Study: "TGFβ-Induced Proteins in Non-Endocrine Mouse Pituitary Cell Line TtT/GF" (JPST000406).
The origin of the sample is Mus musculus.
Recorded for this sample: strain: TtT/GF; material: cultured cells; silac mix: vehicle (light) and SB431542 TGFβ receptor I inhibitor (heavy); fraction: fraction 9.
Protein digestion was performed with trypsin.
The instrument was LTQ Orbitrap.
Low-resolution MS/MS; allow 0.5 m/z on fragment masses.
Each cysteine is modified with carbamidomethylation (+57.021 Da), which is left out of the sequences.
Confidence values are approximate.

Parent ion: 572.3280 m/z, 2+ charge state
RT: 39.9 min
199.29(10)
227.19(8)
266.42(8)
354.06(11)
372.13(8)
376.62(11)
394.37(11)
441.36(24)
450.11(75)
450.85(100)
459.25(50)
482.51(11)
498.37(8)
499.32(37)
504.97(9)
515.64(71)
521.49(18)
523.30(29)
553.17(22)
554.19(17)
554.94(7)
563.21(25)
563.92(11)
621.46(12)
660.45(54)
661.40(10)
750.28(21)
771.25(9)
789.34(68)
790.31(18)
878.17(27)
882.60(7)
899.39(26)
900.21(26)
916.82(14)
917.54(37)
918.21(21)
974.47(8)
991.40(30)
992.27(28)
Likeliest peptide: ILQEHEQIK(+6.02) (confidence 0.99)
Calculated monoisotopic mass: 1142.6391 Da | Share of listed intensity explained: 49% | Cleavages seen: 8 of 8 | Precursor neutral mass: 1142.641 Da | Residues the ladder does not order: none
Fragment annotation: 199.29: a2 | 227.19: b2 | 266.42: y2 | 394.37: y3 | 459.25: y7++ | 515.64: y8++ | 523.30: y4 | 563.21: prec-H2O++ | 621.46: b5 | 660.45: y5 | 661.40: y5 isotope | 750.28: b6 | 789.34: y6 | 790.31: y6 isotope | 899.39: y7-H2O | 917.54: y7 | 974.47: b8-NH3 | 991.40: b8